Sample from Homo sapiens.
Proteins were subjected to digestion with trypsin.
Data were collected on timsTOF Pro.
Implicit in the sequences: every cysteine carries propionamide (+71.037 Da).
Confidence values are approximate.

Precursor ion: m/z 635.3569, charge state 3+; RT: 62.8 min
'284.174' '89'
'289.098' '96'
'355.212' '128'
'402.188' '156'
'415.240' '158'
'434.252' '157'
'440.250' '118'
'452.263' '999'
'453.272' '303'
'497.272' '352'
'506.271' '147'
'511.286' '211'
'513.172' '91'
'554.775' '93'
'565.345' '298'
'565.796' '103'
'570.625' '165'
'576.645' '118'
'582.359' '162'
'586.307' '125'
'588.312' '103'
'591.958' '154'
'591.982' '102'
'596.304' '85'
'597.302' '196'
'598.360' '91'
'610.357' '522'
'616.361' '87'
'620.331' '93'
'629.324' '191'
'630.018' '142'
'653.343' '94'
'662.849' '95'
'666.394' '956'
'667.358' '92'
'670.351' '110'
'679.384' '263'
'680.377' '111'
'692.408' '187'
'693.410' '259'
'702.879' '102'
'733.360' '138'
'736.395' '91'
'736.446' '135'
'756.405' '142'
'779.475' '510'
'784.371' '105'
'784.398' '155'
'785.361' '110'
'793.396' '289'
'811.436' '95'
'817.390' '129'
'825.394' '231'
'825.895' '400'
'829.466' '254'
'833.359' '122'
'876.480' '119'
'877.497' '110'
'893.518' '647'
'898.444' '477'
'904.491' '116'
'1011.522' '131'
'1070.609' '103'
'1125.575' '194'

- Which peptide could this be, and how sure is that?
  LPQTAVCNLNITLPAHK
Conf.: highly likely

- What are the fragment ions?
  284.174 -> y2, 289.098 -> int(CN), 355.212 -> y3, 434.252 -> y4-H2O, 440.250 -> b4, 452.263 -> y4, 497.272 -> int(PQTAV), 511.286 -> b5, 565.345 -> y5, 582.359 -> a6, 610.357 -> b6, 666.394 -> y6, 756.405 -> a7, 779.475 -> y7, 784.398 -> b7, 876.480 -> y8-NH3, 893.518 -> y8, 898.444 -> b8, 1011.522 -> b9, 1125.575 -> b10